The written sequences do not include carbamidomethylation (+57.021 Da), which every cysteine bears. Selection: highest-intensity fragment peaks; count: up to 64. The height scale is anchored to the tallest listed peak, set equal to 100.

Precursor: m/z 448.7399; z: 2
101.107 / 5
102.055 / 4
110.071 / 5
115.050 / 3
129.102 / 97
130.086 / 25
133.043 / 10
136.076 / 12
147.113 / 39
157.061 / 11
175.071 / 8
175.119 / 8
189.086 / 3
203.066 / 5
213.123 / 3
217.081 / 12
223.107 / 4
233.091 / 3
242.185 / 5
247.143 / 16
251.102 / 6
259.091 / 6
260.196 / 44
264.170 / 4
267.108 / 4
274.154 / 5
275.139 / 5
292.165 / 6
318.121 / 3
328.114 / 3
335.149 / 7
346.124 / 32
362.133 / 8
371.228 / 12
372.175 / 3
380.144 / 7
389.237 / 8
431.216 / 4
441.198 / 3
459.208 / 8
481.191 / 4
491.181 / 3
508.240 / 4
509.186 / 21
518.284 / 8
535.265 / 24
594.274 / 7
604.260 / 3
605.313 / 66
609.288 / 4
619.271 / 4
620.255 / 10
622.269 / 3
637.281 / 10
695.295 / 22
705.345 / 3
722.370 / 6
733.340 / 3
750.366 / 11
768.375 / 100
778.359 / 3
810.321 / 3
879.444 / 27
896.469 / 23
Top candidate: KYSEELK
Est. probability: 99%
Modifications: none
Chemical formula: C40H65N9O14
Calculated monoisotopic mass: 895.4651 Da
Precursor error: +0.2 ppm
Matched intensity: 77%
Bonds covered: 6 of 6
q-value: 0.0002
Observed mass: 895.465 Da
Fragment matches:
y1	147.113
y2	260.196
y3	389.237
y4	518.284
y5	605.313
y6	768.375
b2	292.165
b4	508.240
b5	637.281
b6	750.366
y1-H2O	129.102
y1-NH3	130.086
y2-H2O	242.185
y3-H2O	371.228
b2-H2O	274.154
b2-NH3	275.139
b5-H2O	619.271
b5-NH3	620.255
b6-NH3	733.340
a1	101.107
a2	264.170
a5	609.288
a6	722.370
parent	896.469
int SE-CO	189.086
int SE	217.081
int YS-CO	223.107
int YS-H2O	233.091
int YS	251.102
int EE	259.091
int SEE-H2O	328.114
int SEE	346.124
int YSE-H2O	362.133
int EEL	372.175
int YSE	380.144
int SEEL	459.208
int YSEE	509.186
imm(E)	102.055
imm(Y)	136.076

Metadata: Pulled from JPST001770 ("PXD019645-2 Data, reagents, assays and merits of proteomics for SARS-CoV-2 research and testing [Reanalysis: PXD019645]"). Digestion: trypsin. The mass spectrometer was Orbitrap Fusion Lumos.